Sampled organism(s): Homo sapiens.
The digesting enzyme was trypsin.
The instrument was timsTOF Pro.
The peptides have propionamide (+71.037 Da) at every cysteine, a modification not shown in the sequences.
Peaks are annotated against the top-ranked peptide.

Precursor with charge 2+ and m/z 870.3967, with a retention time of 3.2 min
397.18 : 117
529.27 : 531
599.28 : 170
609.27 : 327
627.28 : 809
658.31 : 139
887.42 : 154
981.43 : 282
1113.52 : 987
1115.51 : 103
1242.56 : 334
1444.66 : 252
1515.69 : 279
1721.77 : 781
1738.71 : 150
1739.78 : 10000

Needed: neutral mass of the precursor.
Subtract 1.00728 from the m/z and multiply the result by 2: 1738.779 Da.

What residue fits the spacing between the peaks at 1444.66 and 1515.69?
The gap equals 71.03 and corresponds to alanine (A), which has a residue mass of 71.04.

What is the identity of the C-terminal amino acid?
Arginine, i.e. R.

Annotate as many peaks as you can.
y4 (529.27); y5 (658.31); y7 (887.42); y9 (1113.52); y10 (1242.56); y12 (1444.66); y13 (1515.69); b4 (397.18); b6 (627.28); b9 (981.43); b6-H2O (609.27); a6 (599.28); p (1739.78)

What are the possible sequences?
SHATTEPEQTEPEQR
Conf.: 0.99

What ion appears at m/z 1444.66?
Identity of m/z 1444.66: y12 - the last 12 residues (TTEPEQTEPEQR), charge 1+.

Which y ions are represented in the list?
y4, y5, y7, y9, y10, y12 and y13.

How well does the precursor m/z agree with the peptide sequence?
m/z calculated: 870.3952. Resulting error: +1.7 ppm.

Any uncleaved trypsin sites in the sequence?
No missed sites.